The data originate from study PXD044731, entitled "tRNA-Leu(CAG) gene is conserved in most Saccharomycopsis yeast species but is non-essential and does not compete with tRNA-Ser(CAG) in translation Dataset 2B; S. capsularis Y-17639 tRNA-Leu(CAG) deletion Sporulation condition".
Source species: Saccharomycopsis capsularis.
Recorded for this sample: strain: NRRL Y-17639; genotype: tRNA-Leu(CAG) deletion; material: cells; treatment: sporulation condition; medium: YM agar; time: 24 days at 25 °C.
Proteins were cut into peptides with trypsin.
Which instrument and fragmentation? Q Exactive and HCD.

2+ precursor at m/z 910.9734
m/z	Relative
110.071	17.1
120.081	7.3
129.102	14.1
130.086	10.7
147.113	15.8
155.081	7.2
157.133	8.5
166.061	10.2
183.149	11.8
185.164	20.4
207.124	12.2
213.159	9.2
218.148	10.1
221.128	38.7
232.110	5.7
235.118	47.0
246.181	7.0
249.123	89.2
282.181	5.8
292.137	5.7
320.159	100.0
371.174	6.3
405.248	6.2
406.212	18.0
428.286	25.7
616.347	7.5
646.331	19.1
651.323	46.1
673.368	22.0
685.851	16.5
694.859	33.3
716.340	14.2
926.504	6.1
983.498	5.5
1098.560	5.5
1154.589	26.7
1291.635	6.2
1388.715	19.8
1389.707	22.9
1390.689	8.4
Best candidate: TFAIPHGGGGPGVGPIC[+57.0215]VK 99%
PTMs: carbamidomethylation on C17 | Calculated monoisotopic mass: 1819.9403 Da | Precursor error: -4.4 ppm | Share of listed intensity explained: 73% | Backbone bonds with an ion: 11 of 18 | From protein: Glycine cleavage system P protein (DASC09_019340, A0AAV5QJ15)
Peak labels: b3 320.159, b2 249.123, int PH 235.118, a2 221.128, y15²⁺ 694.859, y13 1154.589, y15+i 1389.707, y6 673.368, y15 1388.715, y14²⁺ 646.331, y3 406.212, Imm-H 110.071, y1 147.113, y1-H2O 129.102, int PH-CO 207.124, y1-NH3 130.086, y5 616.347, Imm-F 120.081, int GP 155.081, y2 246.181, int PIC[+57.0215] 371.174, y9 926.504, int AIP 282.181, int PHG 292.137